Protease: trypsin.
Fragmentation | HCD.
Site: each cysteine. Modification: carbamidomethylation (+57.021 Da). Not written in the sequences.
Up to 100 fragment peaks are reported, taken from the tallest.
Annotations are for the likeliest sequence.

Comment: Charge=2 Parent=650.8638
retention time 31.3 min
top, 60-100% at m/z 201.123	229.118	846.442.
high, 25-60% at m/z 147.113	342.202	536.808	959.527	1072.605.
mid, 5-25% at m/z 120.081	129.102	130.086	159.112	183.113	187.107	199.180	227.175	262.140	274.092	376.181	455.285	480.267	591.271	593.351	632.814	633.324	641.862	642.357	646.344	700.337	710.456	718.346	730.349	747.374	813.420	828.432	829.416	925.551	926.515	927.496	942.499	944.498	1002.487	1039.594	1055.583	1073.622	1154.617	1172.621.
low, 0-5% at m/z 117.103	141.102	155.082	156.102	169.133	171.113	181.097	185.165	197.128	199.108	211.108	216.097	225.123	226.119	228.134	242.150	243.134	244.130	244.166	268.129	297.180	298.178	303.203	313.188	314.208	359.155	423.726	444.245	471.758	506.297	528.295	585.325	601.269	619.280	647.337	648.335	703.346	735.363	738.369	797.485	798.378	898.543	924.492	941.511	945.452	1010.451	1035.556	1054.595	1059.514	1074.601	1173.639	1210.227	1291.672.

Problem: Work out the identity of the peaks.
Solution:
* 129.102 = y1-H2O
* 130.086 = y1-NH3
* 147.113 = y1
* 199.180 = int(LL-CO)
* 201.123 = a2
* 211.108 = b2-H2O
* 216.097 = int(SQ)
* 227.175 = int(LL)
* 229.118 = b2
* 244.130 = y2-H2O
* 262.140 = y2
* 314.208 = a3
* 342.202 = b3
* 359.155 = y3-NH3
* 376.181 = y3
* 423.726 = y7(2+)
* 455.285 = b4
* 471.758 = y8-NH3(2+)
* 480.267 = y8(2+)
* 528.295 = y9-NH3(2+)
* 536.808 = y9(2+)
* 591.271 = y5
* 593.351 = y10(2+)
* 641.862 = prec-H2O(2+)
* 642.357 = prec-NH3(2+)
* 710.456 = b6
* 730.349 = y6-NH3
* 747.374 = y6
* 797.485 = b7
* 828.432 = y7-H2O
* 829.416 = y7-NH3
* 846.442 = y7
* 925.551 = b8
* 941.511 = y8-H2O
* 942.499 = y8-NH3
* 959.527 = y8
* 1039.594 = b9
* 1054.595 = y9-H2O
* 1055.583 = y9-NH3
* 1072.605 = y9
* 1154.617 = b10

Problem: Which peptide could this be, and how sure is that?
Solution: DLLIVRSQNDK [very high, 99%]

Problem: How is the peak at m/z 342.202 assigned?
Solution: That's b3 at m/z 342.202, in other words the first 3 residues (DLL), charge 1+.

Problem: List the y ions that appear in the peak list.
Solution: y1, y2, y3, y5, y6, y7, y8, y9 and y10.